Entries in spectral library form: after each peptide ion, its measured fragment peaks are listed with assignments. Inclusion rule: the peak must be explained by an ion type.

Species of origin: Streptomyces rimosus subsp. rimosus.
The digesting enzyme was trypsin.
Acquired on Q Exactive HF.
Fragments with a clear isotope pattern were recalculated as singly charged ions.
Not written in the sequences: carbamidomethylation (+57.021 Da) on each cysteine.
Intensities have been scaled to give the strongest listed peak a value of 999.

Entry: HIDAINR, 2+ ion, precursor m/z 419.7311
86.097 256 <Imm-L/I>
110.072 999 <Imm-H>
112.088 43 <Imm-R-NH3>
158.093 28 <y1-NH3>
175.120 219 <y1>
223.156 473 <a2>
251.151 133 <b2>
272.136 65 <y2-NH3>
300.156 41 <internal-IDA>
348.167 27 <b3-H2O>
366.178 21 <b3>
437.218 25 <b4>
456.253 16 <y4-NH3>
473.285 235 <y4>
571.284 26 <y5-NH3>
588.312 431 <y5>
701.396 254 <y6>
Certainty: near certain

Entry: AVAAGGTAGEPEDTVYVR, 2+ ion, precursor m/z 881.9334
143.119 139 <a2>
171.113 232 <b2>
175.120 187 <y1>
200.103 79 <internal-AAG>
216.098 26 <internal-GGT>
242.151 264 <b3>
285.194 40 <a4>
287.136 65 <internal-AGGT>
299.173 57 <internal-VAAG>
313.188 71 <b4>
437.254 83 <y3>
510.268 44 <b7-H2O>
581.304 34 <b8-H2O>
637.369 224 <y5>
752.393 41 <y6>
767.368 29 <b10-H2O>
872.926 48 <prec-H2O²⁺>
978.492 999 <y8>
1089.530 29 <y9-H2O>
1107.535 100 <y9>
1164.556 540 <y10>
1235.593 344 <y11>
1336.635 90 <y12>
1393.675 187 <y13>
1432.683 42 <y14-H2O>
1450.682 303 <y14>
1521.721 50 <y15>
1592.759 43 <y16>
Certainty: near certain

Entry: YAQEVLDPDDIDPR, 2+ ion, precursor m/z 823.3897
136.076 153 <Imm-Y>
175.120 73 <y1>
207.114 63 <a2>
235.109 50 <b2>
272.173 999 <y2>
329.148 45 <internal-AQE>
357.178 75 <internal-QEV>
363.167 87 <b3>
428.216 41 <internal-AQEV>
492.210 95 <b4>
500.280 53 <y4>
563.284 40 <a5>
591.280 45 <b5>
827.392 435 <y7>
942.418 117 <y8>
1055.504 160 <y9>
1154.571 71 <y10>
1283.620 40 <y11>
Certainty: near certain